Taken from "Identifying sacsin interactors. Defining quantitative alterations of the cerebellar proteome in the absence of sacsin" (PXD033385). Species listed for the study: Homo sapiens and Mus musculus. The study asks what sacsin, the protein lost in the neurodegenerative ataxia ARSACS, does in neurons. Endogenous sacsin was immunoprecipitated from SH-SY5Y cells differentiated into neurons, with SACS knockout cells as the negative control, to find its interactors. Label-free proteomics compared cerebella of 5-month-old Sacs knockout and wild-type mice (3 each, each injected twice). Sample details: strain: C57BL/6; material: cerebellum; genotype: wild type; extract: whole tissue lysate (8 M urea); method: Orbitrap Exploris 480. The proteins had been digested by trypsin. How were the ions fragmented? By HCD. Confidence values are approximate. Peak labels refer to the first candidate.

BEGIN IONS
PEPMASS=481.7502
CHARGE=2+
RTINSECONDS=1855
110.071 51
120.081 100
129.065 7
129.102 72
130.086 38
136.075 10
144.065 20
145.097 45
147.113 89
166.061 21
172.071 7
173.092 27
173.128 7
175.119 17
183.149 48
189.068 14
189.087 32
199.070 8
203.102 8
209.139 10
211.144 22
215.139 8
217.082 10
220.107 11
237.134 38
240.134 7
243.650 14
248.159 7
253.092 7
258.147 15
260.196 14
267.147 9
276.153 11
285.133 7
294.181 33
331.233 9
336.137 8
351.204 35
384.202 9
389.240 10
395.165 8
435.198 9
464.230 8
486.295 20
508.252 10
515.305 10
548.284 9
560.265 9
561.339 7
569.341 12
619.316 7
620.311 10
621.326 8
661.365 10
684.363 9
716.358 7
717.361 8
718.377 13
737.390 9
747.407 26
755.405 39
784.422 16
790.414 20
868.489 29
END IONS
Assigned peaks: y(1)-H2O = 129.102, y(1)-NH3 = 130.086, a(2) = 145.097, y(1) = 147.113, b(2) = 173.092, y(4) = 435.198, y(5) = 548.284, y(6) = 661.365, y(7) = 790.414
Interpretation: TAELLNACK
Posterior probability: 90%
Other possibilities: none found
Modified residues: none
Formula: C40H71N11O14S
Precursor mass error: -4.6 ppm
Intensity explained: 26%